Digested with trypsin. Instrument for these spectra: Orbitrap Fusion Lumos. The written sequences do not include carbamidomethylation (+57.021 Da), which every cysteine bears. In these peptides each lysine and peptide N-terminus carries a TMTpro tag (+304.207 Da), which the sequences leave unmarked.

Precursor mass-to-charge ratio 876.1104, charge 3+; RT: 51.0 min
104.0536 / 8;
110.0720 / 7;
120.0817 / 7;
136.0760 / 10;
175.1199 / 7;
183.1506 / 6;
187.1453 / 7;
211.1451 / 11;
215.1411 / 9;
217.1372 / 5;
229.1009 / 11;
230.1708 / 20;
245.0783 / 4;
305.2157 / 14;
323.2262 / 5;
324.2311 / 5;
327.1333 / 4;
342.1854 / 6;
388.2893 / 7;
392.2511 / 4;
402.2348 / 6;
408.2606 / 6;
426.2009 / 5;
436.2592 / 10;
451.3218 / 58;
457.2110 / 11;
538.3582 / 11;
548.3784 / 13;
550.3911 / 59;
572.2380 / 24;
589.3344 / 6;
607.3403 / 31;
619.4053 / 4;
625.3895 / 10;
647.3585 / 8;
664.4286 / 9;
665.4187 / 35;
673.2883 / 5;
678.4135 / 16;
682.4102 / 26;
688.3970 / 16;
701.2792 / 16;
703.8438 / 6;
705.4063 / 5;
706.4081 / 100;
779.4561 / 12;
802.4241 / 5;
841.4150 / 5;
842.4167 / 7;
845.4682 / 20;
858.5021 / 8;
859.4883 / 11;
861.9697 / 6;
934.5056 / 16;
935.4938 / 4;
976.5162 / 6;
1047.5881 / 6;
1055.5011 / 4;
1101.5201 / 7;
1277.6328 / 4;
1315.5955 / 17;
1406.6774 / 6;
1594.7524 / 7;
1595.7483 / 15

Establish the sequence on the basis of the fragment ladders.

For precursor m/z 876.1104 and charge 3+: neutral mass 2625.309 Da.

Series: y; read from: C-terminus; start: water plus a proton (19.018):
y1 451.3218: +432.3040 = K(+304.21)
y2 538.3582: +87.0364 = S
y3 625.3895: +87.0313 = S
y4 682.4102: +57.0207 = G
y5 845.4682: +163.0580 = Y
y6 976.5162: +131.0480 = M
Gap between the last y ion and the whole peptide (MH+): 1649.80 = a gap (residues unknown)

b ladder from the N-terminus, baseline proton = 1.007:
b1 392.2511: +391.2438 = S with the terminal +304.21
b3 607.3403: +215.0892 = a gap that may be N + T, or Q + S (this step gives no order)
b4 706.4081: +99.0678 = V
b6 934.5056: +228.0975 = a gap that may be D + L/I, or E + V, or M + P, or N + N (this step gives no order)
b7 1047.5881: +113.0825 = L/I
b9 1277.6328: +230.0447 = maybe D + D
b10 1406.6774: +129.0446 = E

Between the cleavages of b 1406.6774 and y 976.5162, by the precursor mass: 244.13 = a gap that may be F + P, or L/I + M (this step gives no order)

Putting the steps together: S[215.0892 Da]V[228.0975 Da]L[230.0447 Da]E[244.13 Da]MYGSSK. This is not a full sequence. I and L are not distinguished.

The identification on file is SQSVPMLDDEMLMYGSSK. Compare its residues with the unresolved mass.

Gap 215.0892 -> QS (215.091)
Gap 228.0975 -> PM (228.093)
Gap 230.0447 -> DD (230.054)
Gap 244.13 -> ML (244.125)
Whole peptide: calculated 2625.299 Da, measured 2625.309.

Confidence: almost certain
What each peak is: y1 451.32, y2 538.36, y3 625.39, y4 682.41, y5 845.47, y6 976.52, b1 392.25, b3 607.34, b4 706.41, b6 934.51, b7 1047.59, b9 1277.63, b10 1406.68, b3-H2O 589.33, b4-H2O 688.40, a4 678.41, internal PM 229.10, internal DE 245.08, internal PML 342.19, internal PMLD 457.21, internal PMLDD 572.24, imm(M) 104.05, imm(Y) 136.08, whole tag 305.22